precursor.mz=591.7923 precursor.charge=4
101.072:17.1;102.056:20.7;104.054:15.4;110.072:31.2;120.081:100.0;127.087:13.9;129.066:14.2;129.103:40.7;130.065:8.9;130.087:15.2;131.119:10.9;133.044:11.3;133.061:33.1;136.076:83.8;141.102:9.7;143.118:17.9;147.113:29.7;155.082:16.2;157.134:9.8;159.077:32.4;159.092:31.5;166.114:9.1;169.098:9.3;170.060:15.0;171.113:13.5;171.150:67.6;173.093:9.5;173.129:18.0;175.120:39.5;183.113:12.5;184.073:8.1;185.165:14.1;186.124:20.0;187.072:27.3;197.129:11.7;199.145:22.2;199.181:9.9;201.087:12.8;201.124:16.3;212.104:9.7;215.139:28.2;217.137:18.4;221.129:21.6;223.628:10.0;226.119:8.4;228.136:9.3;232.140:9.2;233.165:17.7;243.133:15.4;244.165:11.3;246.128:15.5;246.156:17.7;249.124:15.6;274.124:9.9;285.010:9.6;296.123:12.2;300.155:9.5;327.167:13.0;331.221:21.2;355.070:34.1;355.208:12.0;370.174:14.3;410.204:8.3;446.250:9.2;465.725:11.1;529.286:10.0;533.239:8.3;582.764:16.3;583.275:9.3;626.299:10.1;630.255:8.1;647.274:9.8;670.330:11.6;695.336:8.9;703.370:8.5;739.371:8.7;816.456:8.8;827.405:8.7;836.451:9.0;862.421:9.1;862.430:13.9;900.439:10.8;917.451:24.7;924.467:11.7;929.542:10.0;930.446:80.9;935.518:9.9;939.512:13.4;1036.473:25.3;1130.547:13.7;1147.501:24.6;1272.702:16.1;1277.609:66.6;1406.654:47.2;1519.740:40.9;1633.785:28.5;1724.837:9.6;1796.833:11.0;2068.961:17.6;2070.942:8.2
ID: VVPGTNYNLEIQC[Propionamide]GMIDDRR
Reliability: fairly high
Other candidates: none close
Modified residues: propionamide on C13
Molecular formula: C99H162N30O33S2
Calculated mass: 2363.1362 Da
Intensity explained: 33%
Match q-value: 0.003
Protein: Sodium stibogluconate resistance protein (Tb07.27E10.660, Q57ZF5)
Residues: 374-393
Taxon: Trypanosoma brucei
Precursor neutral mass: 2363.140 Da
Residues the ladder does not order: G4-N6, G14-D17
Peaks accounted for: y1 +R = 175.120; y2 +R = 331.221; y2(2+) = 166.114; y3 +D = 446.250; y3(2+) = 223.628; y7 = 862.421; y8 +C[Propionamide] = 1036.473; y9(2+) +Q = 582.764; y10 +I = 1277.609; y11 +E = 1406.654; y12 +L = 1519.740; y13 +N = 1633.785; y14 +Y = 1796.833; y17 +GTN = 2068.961; b2 +VV = 199.145; y9-17 = 1147.501; b8-18 = 827.405; a2 = 171.150; int. PGTN = 370.174; int. PGTNY = 533.239; imm. Q = 101.072; imm. E = 102.056; imm. M = 104.054; imm. Y = 136.076

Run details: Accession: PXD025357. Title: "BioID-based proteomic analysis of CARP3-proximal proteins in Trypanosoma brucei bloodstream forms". The analysed material came from Trypanosoma brucei. Enzyme: trypsin. Spectrometer: Q Exactive. Fragment m/z values are singly charged equivalents where a charge could be assigned, and as recorded otherwise.